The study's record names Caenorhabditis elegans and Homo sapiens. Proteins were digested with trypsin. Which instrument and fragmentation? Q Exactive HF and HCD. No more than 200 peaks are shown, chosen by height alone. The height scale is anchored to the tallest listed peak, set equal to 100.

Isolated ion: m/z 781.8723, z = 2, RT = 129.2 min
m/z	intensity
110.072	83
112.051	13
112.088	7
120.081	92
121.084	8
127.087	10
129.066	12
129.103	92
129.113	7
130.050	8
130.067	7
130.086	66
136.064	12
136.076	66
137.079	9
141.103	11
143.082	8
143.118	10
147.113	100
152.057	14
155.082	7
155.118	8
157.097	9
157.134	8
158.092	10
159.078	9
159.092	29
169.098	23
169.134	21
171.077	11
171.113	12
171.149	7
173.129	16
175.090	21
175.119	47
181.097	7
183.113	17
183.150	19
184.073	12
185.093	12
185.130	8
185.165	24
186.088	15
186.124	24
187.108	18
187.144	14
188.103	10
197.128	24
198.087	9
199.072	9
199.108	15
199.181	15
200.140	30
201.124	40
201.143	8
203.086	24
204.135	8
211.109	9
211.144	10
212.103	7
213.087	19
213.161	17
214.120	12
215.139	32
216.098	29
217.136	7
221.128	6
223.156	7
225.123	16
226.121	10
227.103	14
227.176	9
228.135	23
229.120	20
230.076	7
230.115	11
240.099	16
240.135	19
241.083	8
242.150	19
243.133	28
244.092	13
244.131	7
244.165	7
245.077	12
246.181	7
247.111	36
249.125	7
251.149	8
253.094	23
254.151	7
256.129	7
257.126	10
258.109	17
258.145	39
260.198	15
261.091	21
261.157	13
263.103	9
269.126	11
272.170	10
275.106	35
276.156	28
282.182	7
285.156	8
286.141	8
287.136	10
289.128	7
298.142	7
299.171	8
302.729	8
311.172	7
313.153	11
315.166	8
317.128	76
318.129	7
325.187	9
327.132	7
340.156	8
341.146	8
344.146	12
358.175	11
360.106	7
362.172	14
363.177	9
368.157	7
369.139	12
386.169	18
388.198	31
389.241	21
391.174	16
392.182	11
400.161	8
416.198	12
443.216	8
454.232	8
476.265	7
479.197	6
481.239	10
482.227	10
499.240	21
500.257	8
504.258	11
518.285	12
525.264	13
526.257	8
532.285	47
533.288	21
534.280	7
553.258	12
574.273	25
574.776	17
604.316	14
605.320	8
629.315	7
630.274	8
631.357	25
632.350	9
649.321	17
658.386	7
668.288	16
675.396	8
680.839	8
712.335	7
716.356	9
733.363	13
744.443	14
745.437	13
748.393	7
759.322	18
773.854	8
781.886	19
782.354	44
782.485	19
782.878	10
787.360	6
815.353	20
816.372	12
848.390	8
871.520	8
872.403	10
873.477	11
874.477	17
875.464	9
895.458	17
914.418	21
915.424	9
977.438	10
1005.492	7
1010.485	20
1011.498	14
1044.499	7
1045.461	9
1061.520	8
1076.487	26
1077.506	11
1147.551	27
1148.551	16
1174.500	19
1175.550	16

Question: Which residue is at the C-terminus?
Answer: Lysine, symbol K.

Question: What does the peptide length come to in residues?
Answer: 13 residues in total.

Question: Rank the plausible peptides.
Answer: MANVHDFVMELEK
Reliability: very high, 99%

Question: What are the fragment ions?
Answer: y1 147.113; y1-H2O 129.103; immonium F 120.081; immonium H 110.072; b3 317.128; y1-NH3 130.086; y2-H2O 258.145; y2 276.156; y9 1147.551; y9^2 574.273; b2 203.086; y3 389.241; b8 914.418; a2 175.090; b7 815.353; y8 1010.485; b10 1174.500; y7 895.458; y5 649.321; y9^2+i 574.776; y9+i 1148.551; b6 668.288; internal-DFV 362.172; a5 525.264; y4 518.285; b5 553.258; b4 416.198; y12^2 716.356; b9 1045.461; b8+i 915.424; internal-HDF 400.161; immonium F+i 121.084; y11^2 680.839; internal-ANV 285.156; a3 289.128; y6 748.393; b3+i 318.129; a7 787.360